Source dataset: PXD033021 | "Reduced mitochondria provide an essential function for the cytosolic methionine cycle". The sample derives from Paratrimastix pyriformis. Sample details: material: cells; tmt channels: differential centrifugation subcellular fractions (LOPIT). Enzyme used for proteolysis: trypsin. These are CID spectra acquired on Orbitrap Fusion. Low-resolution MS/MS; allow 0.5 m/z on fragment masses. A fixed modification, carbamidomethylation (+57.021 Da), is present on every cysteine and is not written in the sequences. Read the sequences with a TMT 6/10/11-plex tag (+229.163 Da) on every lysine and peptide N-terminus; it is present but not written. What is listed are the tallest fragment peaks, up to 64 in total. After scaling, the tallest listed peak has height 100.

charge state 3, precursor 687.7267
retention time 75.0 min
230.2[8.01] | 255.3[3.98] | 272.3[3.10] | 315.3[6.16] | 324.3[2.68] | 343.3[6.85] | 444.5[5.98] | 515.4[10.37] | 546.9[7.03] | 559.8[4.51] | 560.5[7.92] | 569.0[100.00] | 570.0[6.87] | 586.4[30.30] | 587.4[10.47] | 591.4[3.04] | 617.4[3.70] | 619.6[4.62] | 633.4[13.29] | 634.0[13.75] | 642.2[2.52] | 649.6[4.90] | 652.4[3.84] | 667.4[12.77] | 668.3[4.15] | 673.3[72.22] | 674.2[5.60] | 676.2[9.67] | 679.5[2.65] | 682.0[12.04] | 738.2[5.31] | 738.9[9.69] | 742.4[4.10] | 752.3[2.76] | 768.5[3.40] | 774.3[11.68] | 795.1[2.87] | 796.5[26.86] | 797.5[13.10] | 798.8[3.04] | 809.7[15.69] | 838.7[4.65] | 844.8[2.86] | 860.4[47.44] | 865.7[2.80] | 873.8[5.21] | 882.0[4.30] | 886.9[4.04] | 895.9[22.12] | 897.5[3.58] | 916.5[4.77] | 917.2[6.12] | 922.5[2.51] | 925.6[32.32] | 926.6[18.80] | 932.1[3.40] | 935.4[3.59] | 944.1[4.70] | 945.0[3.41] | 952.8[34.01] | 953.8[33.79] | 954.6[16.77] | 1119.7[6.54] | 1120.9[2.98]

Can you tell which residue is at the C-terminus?
Residue: arginine (R).

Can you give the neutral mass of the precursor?
2060.158 Da; that is (m/z − 1.00728) times 3.

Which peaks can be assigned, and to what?
y2+ = 272.3 | y8+ = 796.5 | y11++ = 569.0 | y14++ = 738.9 | y15++ = 774.3 | y16++ = 809.7 | y17++ = 860.4 | b1+ = 343.3 | b3+ = 515.4 | b4+ = 586.4 | b7+ = 925.6 | b16++ = 895.9 | b17++ = 944.1 | a1+ = 315.3 | a6+ = 768.5 | y12++ or b10++ = 633.4 | b4+ 13C = 587.4 | y8+ 13C = 797.5 | b7+ 13C = 926.6

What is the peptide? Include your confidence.
#1 LTAAPLEPSRPGPATTPR: secure